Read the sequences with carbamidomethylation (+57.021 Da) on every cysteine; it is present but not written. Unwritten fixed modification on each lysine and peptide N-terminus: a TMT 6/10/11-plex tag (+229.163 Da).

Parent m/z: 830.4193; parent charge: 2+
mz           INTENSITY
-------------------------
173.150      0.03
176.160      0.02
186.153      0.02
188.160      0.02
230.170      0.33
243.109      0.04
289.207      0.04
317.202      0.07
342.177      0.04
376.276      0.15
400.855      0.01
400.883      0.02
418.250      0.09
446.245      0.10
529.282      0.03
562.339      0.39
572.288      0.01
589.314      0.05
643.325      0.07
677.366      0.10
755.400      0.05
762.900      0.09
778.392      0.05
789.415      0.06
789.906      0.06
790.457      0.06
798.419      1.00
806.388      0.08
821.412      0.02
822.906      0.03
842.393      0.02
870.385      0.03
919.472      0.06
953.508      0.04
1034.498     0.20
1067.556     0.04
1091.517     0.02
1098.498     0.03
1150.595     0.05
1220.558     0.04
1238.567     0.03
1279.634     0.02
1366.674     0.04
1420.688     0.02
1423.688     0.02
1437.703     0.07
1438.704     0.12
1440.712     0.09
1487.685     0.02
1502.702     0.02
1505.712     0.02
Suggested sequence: SEM(ox)NYIDGEK (0.99)
PTMs: oxidation on M3
Formula: C65[13C]8H116N14[15N]2O25S
Theoretical neutral mass: 1658.8227 Da
Backbone bonds with an ion: 8 of 9
Observed mass: 1658.824 Da
Fragment ions: {"376.276": "y1+", "562.339": "y3+", "677.366": "y4+", "790.457": "y5+", "953.508": "y6+", "1067.556": "y7+", "317.202": "b1+", "446.245": "b2+", "870.385": "b5+", "1098.498": "b7+", "1150.595": "y8-CH4SO+", "1279.634": "y9-CH4SO+", "529.282": "b3-CH4SO+", "643.325": "b4-CH4SO+", "806.388": "b5-CH4SO+", "919.472": "b6-CH4SO+", "1034.498": "b7-CH4SO+", "1091.517": "b8-CH4SO+", "1220.558": "b9-CH4SO+", "289.207": "a1+", "418.250": "a2+", "842.393": "a5+", "798.419": "precursor-CH4SO++", "821.412": "precursor-H2O++", "230.170": "whole tag"}

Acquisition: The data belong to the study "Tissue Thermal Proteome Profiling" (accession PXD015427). The sample material stems from Rattus norvegicus. The protease used was trypsin. Instrument used: Q Exactive. Fragmentation used: HCD.